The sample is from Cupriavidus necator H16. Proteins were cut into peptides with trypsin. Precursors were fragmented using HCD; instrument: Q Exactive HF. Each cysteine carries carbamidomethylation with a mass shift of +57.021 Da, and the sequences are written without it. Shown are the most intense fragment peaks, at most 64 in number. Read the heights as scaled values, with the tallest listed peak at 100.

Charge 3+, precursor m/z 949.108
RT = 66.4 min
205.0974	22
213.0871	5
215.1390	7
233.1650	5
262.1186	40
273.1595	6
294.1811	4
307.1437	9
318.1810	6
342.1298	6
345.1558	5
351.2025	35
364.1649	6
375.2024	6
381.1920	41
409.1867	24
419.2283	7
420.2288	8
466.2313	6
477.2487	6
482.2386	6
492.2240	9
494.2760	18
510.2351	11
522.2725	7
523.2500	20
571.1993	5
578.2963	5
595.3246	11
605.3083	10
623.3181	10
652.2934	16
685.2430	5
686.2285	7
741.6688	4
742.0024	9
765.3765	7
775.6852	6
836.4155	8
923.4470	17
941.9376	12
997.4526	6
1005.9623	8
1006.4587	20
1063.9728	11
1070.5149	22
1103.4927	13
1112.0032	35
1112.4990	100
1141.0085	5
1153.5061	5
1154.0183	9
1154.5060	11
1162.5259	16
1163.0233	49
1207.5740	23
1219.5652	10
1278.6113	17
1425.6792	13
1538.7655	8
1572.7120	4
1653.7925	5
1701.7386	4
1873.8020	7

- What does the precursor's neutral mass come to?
  The m/z less the proton mass (1.00728), all multiplied by 3, is 2844.302 Da.

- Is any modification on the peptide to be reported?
  Yes, this peptide has deamidation on N24.

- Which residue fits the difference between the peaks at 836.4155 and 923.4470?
  Between the peaks lies a gap of 87.0315, matching serine (S), for which the residue mass is 87.0320.

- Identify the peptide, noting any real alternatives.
  GFGFITPDEGGNDLFAHFSAIEGN(deam)GFK
Confidence in the match: 99%

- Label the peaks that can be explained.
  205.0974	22 b2
213.0871	5 PD internal
215.1390	7 IT internal
233.1650	5 none
262.1186	40 b3
273.1595	6 none
294.1811	4 y2
307.1437	9 none
318.1810	6 GFI internal
342.1298	6 PDE internal
345.1558	5 none
351.2025	35 y3
364.1649	6 none
375.2024	6 none
381.1920	41 a4
409.1867	24 b4
419.2283	7 GFIT internal
420.2288	8 none
466.2313	6 y4
477.2487	6 none
482.2386	6 none
492.2240	9 none
494.2760	18 a5
510.2351	11 none
522.2725	7 b5
523.2500	20 y5
571.1993	5 none
578.2963	5 none
595.3246	11 a6
605.3083	10 b6-H2O
623.3181	10 b6
652.2934	16 y6
685.2430	5 none
686.2285	7 none
741.6688	4 none
742.0024	9 none
765.3765	7 y7
775.6852	6 none
836.4155	8 y8
923.4470	17 y9
941.9376	12 none
997.4526	6 y19-NH3++
1005.9623	8 y19++
1006.4587	20 none
1063.9728	11 none
1070.5149	22 y10
1103.4927	13 y21-NH3++
1112.0032	35 y21++
1112.4990	100 none
1141.0085	5 none
1153.5061	5 none
1154.0183	9 y22-NH3++
1154.5060	11 none
1162.5259	16 y22++
1163.0233	49 none
1207.5740	23 y11
1219.5652	10 none
1278.6113	17 y12
1425.6792	13 y13
1538.7655	8 y14
1572.7120	4 none
1653.7925	5 y15
1701.7386	4 none
1873.8020	7 none